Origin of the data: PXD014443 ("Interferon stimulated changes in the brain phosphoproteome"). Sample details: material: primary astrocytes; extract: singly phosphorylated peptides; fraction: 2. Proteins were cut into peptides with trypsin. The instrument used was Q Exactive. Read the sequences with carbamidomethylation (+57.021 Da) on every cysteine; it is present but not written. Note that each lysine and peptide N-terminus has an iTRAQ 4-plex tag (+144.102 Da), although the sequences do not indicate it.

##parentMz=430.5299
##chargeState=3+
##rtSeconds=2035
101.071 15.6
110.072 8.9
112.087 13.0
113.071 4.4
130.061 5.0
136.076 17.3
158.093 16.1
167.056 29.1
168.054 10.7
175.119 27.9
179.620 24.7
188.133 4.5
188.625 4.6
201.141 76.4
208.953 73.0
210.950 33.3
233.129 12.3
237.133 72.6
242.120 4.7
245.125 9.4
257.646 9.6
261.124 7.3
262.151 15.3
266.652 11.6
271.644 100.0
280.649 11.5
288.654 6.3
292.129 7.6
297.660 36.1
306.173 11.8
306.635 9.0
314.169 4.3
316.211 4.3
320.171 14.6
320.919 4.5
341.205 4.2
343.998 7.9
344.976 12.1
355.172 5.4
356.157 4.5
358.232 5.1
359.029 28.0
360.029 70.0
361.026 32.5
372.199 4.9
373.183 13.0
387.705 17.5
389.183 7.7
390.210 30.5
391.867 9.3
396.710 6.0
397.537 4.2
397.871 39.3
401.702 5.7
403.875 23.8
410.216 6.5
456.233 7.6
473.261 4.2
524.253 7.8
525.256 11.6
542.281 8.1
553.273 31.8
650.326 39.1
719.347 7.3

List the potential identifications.
GRDS(ph)PYQSR
Reliability: secure
Other possibilities: -

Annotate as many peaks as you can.
175.119: y1, 262.151: y2, 390.210: y3, 553.273: y4, 650.326: y5, 358.232: b2, 179.620: b2²⁺, 473.261: b3, 237.133: b3²⁺, 158.093: y1-NH3, 245.125: y2-NH3, 372.199: y3-H2O, 373.183: y3-NH3, 719.347: y6-H3PO4, 341.205: b2-NH3, 456.233: b3-NH3, 542.281: b4-H3PO4, 271.644: b4-H3PO4²⁺, 320.171: b5-H3PO4²⁺, 401.702: b6-H3PO4²⁺, 397.871: parent-H3PO4³⁺, 233.129: internal PY-CO, 261.124: internal PY, 292.129: internal YQ, 389.183: internal PYQ, 101.071: immonium Q, 112.087: immonium R-NH3, 136.076: immonium Y

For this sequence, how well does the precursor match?
theoretical_mz=430.5300; error=-0.3 ppm.

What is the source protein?
Serine/arginine-rich splicing factor 9 (Srsf9, Q9D0B0), residues 202 to 210.